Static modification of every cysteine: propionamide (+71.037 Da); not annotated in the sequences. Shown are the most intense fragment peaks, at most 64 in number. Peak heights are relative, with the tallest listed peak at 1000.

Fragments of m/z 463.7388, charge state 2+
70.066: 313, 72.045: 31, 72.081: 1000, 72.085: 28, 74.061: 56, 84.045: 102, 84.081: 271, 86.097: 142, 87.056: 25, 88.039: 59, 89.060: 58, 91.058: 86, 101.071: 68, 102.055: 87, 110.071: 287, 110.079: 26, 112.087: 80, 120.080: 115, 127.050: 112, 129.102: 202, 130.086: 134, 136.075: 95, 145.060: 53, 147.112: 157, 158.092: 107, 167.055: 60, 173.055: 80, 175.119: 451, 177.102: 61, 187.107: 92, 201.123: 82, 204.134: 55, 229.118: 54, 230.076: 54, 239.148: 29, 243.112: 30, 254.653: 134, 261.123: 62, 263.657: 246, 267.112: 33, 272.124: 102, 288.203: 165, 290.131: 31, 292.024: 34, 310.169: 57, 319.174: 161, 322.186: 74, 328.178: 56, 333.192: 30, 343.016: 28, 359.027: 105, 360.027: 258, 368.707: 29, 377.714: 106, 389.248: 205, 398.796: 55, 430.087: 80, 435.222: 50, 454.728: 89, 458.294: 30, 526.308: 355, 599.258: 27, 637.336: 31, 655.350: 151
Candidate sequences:
- GDVEHTIR: 0.99
Modifications: none
Formula: C38H63N13O14
Precursor error: +1.4 ppm
Intensity explained: 60%
Bond coverage: 7 of 7
From protein: GMP reductase 2 (GMPR2, Q9P2T1)
Residues: 299-306
Observed mass: 925.463 Da
Ion assignments: 72.081 = imm V; 175.119 = y(1); 526.308 = y(4); 110.071 = imm H; 263.657 = y(4)++; 389.248 = y(3); 288.203 = y(2); 319.174 = y(5)-H2O++; 655.350 = y(5); 86.097 = imm L/I; 254.653 = y(4)-H2O++; 158.092 = y(1)-NH3; 377.714 = y(6)++; 272.124 = b(3); 84.045 = imm E-H2O; 454.728 = parent-H2O++; 102.055 = imm E; 201.123 = internal-VE-CO; 173.055 = b(2); 112.087 = imm R-NH3; 88.039 = imm D; 328.178 = y(5)++; 74.061 = imm T; 229.118 = internal-VE; 145.060 = a(2); 435.222 = y(7)++; 637.336 = y(5)-H2O; 368.707 = y(6)-H2O++

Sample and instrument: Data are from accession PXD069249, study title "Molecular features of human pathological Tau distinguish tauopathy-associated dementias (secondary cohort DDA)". Derived from Homo sapiens. Sample details: material: brain tissue, Brodmann area 39; extract: sarkosyl-insoluble fraction; clinical group: corticobasal degeneration. Enzymatic digestion was performed using trypsin. Precursors were fragmented using HCD; instrument: Q Exactive HF.